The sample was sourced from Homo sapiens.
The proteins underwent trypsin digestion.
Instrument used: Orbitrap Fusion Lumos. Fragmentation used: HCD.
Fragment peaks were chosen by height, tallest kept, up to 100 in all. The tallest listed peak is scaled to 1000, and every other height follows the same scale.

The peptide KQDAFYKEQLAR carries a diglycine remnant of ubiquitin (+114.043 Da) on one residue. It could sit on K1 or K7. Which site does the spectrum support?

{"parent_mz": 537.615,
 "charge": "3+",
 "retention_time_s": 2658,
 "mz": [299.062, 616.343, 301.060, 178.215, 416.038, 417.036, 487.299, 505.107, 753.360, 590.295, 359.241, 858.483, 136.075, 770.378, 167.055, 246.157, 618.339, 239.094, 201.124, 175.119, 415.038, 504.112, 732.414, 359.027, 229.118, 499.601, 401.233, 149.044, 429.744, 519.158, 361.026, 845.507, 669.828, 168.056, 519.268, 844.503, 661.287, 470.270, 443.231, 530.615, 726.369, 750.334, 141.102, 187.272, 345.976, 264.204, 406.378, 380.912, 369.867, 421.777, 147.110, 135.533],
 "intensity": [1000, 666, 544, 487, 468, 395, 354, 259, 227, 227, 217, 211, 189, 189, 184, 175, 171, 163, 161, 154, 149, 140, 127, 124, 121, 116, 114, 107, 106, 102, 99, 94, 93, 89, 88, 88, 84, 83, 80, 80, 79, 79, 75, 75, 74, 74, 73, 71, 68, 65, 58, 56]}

It is on K7, making the peptide KQDAFYK(gg)EQLAR. The modification must be on K7, not on K1, to fit b5 at 590.295, b6 at 753.360 and y6 at 858.483.

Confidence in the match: 0.99
Fragment ions:
175.119 y1
246.157 y2
359.241 y3
487.299 y4
616.343 y5
858.483 y6
429.744 y6^2
443.231 b4
590.295 b5
753.360 b6
470.270 y4-NH3
136.075 immonium Y